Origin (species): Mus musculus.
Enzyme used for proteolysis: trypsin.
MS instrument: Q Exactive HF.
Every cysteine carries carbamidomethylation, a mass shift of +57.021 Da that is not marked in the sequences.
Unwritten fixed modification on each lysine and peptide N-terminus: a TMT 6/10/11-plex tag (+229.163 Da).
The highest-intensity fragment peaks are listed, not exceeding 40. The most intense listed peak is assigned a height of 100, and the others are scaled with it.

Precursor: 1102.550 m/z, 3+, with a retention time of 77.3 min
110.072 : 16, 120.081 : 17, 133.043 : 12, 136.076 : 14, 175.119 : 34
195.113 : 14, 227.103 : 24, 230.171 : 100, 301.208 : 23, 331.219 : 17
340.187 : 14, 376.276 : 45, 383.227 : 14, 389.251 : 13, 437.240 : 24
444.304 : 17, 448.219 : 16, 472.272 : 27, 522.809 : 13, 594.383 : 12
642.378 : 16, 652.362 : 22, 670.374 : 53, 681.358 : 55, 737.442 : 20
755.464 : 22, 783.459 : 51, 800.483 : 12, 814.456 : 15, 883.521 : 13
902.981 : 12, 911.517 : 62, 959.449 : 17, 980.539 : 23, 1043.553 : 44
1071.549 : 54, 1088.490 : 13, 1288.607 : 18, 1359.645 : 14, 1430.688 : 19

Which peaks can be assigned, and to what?
133.04 = imm C(cam); 136.08 = imm Y; 175.12 = y(1); 195.11 = internal PP; 227.10 = internal PE; 230.17 = cleaved tag; 301.21 = b(1); 340.19 = internal PEI; 389.25 = y(3); 472.27 = b(4); 642.38 = a(6); 652.36 = b(6)-H2O; 670.37 = b(6); 681.36 = y(5); 755.46 = a(7); 783.46 = b(7); 883.52 = a(8); 911.52 = b(8); 959.45 = y(7); 1043.55 = a(9); 1071.55 = b(9); 1088.49 = y(8); 1288.61 = y(10); 1359.65 = y(11); 1430.69 = y(12)

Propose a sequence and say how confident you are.
AGGGPTLQCPPPSSPEIAASLEYDYETIR
ID confidence: near certain

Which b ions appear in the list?
b1, b4, b6, b7, b8 and b9.

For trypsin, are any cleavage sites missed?
Zero.

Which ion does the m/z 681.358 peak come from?
The ion y(5) gives the peak at m/z 681.358; it corresponds to the last 5 residues (YETIR), charge 1+.

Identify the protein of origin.
Membrane-bound acylglycerophosphatidylinositol O-acyltransferase MBOAT7 (Mboat7, Q8CHK3), residues 272 to 300.